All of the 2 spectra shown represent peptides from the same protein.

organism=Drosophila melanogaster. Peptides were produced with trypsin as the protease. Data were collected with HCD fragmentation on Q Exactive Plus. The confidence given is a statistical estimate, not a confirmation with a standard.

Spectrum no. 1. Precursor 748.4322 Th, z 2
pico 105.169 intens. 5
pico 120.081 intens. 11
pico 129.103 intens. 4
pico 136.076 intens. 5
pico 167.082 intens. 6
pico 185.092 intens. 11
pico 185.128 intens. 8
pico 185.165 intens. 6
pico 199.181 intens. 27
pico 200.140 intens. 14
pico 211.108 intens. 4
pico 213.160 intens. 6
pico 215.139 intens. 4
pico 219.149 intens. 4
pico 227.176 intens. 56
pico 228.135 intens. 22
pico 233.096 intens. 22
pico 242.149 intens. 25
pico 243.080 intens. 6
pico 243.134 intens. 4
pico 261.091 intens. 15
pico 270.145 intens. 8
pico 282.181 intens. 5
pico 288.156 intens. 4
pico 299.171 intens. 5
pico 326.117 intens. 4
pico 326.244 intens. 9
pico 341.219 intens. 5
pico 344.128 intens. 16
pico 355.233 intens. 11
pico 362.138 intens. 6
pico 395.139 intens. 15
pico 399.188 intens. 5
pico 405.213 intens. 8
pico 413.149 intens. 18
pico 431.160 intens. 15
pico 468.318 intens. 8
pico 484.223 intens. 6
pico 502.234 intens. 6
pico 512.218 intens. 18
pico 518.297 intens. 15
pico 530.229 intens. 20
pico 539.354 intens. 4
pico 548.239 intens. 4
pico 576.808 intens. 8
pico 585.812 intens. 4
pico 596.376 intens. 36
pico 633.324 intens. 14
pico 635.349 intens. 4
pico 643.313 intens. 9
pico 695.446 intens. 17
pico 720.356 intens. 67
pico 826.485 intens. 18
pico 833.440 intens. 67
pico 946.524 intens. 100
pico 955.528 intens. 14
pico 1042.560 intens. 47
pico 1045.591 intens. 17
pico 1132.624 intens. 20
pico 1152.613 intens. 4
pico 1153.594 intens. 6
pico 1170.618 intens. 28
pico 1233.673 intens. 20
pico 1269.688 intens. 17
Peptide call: ILVQSEMVGAIIGR[Label:13C(6)15N(4)]
Assignment confidence: 0.99
Marked peaks: 185.128 (y1), 199.181 (a2), 227.176 (b2), 228.135 (int(VGA)), 242.149 (y2), 326.244 (b3), 341.219 (int(LVQ)), 355.233 (y3), 468.318 (y4), 539.354 (y5), 576.808 (y11-H2O²⁺), 585.812 (y11²⁺), 596.376 (y6), 635.349 (y12²⁺), 695.446 (y7), 826.485 (y8), 955.528 (y9), 1042.560 (y10), 1152.613 (y11-H2O), 1153.594 (y11-NH3), 1170.618 (y11), 1269.688 (y12)

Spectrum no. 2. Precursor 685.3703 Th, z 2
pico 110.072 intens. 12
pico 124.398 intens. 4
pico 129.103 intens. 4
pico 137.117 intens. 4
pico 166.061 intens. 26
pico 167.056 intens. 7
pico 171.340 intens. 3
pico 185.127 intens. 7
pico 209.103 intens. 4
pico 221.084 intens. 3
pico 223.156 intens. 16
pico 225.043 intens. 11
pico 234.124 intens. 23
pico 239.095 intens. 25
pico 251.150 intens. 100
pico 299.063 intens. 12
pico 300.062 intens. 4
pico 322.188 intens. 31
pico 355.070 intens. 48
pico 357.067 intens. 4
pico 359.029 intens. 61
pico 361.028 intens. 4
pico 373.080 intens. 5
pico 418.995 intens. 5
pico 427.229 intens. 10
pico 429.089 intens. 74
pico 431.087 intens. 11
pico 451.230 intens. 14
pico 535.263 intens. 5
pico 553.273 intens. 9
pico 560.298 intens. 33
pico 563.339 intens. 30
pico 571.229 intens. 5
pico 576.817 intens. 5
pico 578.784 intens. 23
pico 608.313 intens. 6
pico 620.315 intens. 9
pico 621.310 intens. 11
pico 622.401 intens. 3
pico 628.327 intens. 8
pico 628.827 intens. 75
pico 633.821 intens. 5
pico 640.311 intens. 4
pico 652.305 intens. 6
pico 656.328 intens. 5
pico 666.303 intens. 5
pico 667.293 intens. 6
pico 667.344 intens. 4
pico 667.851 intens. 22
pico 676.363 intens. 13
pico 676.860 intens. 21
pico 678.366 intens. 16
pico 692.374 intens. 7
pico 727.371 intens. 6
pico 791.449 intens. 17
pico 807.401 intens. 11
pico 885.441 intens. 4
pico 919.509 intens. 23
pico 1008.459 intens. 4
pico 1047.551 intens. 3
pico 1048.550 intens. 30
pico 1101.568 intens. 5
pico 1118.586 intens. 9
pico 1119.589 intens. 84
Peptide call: LHAEQLDK[Label:13C(6)15N(2)]NQR[Label:13C(6)15N(4)]
Assignment confidence: 0.99
Marked peaks: 110.072 (H immonium), 185.127 (y1), 209.103 (int(HA)), 223.156 (a2), 251.150 (b2), 322.188 (b3), 427.229 (y3), 451.230 (b4), 560.298 (y9²⁺), 563.339 (y4), 620.315 (y10-NH3²⁺), 628.827 (y10²⁺), 676.363 (precursor-H2O²⁺), 676.860 (precursor-NH3²⁺), 678.366 (y5), 692.374 (b6), 791.449 (y6), 807.401 (b7), 919.509 (y7), 1048.550 (y8), 1101.568 (y9-H2O), 1119.589 (y9)

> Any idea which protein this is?
IGF-II mRNA-binding protein, isoform L (Imp, M9NF14).

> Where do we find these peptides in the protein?
LHAEQLDKNQR (111-121), ILVQSEMVGAIIGR (147-160).

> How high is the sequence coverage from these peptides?
Sequence coverage: 25/638 residues, 4%.